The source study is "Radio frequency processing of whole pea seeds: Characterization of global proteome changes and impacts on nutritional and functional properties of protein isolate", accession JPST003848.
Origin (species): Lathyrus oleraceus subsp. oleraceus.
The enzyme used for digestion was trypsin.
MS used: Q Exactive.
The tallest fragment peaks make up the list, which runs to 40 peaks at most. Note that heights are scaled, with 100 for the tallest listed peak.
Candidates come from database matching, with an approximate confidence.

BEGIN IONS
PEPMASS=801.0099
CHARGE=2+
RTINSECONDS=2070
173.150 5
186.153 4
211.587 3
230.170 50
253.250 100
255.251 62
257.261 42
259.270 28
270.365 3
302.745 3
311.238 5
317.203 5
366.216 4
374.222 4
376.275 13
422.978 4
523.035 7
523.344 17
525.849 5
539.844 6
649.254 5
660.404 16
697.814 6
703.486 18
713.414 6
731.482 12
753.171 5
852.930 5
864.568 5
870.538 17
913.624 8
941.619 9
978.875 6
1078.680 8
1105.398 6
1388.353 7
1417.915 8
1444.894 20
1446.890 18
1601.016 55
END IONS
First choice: [TMT6plex]-SGK[TMT6plex]PLHFK[TMT6plex]
Match confidence: firm
Modified residues: a TMT 6/10/11-plex tag on the N-terminus, a TMT 6/10/11-plex tag on K3 and a TMT 6/10/11-plex tag on K8
Chemical formula: C67[13C]12H128N15[15N]3O16
Calculated mass: 1600.0069 Da
Precursor mass error: -1.1 ppm
Share of listed intensity explained: 39%
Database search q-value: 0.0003
From protein: Peptidyl-prolyl cis-trans isomerase (KIW84_074055, A0A9D4VQB0)
Order not shown by the fragments: P4-L5
Fragment annotation:
230.170 → whole tag
317.203 → b1
374.222 → b2
376.275 → y1
523.344 → y2
539.844 → b6(2+)
660.404 → y3
703.486 → a3
731.482 → b3
870.538 → y5
913.624 → a5
941.619 → b5
1078.680 → b6
1601.016 → p